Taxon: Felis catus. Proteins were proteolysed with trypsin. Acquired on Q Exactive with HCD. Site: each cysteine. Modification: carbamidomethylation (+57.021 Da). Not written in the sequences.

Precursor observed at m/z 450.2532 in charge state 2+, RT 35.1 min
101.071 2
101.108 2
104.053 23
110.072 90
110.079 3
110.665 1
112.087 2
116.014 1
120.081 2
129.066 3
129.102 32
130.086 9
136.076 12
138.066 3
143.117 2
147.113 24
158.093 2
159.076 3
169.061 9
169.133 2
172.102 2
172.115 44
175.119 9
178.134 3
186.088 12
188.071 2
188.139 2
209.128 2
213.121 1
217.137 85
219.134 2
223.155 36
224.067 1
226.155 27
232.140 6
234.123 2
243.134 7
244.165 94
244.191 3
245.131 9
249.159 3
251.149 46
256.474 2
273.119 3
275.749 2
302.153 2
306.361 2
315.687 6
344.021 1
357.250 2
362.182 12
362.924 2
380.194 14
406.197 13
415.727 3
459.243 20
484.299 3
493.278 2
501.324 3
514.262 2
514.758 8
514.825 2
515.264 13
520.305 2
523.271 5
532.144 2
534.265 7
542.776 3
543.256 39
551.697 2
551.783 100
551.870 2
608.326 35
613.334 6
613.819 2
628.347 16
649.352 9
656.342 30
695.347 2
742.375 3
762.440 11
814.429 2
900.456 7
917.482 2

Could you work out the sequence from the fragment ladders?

Precursor m/z = 450.2532, charge = 2+, neutral mass = 898.492 Da.

Series: y; read from: C-terminus; start: water plus a proton (19.018):
y1 147.113: +128.095 = K
y2 244.165: +97.052 = P
y3 357.250: +113.085 = L/I
y5 649.352: +292.102 = possibly E + Y (order not shown)
y6 762.440: +113.088 = L/I
Subtracting the last y ion from MH+: 137.06 = H

Stepping through the b ions from the N-terminus, beginning from a proton (1.007):
b2 251.149: +250.142 = possibly H + L/I (order not shown)
b3 380.194: +129.045 = E
b4 543.256: +163.062 = Y
b5 656.342: +113.086 = L/I
Subtracting water and the last b ion from MH+: 225.15 = possibly K + P (order not shown)

Record: peptide HLEYLPK, matched; mass 898.491 Da, calculated. Caveat: nothing in these steps tells L from I.

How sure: 0.99
Ion assignments: 147.113 (y1) | 244.165 (y2) | 357.250 (y3) | 649.352 (y5) | 762.440 (y6) | 251.149 (b2) | 380.194 (b3) | 543.256 (b4) | 656.342 (b5) | 129.102 (y1-H2O) | 130.086 (y1-NH3) | 226.155 (y2-H2O) | 362.182 (b3-H2O) | 223.155 (a2) | 515.264 (a4) | 628.347 (a5) | 243.134 (internal-LE) | 406.197 (internal-LEY) | 101.108 (imm(K)) | 110.072 (imm(H)) | 136.076 (imm(Y))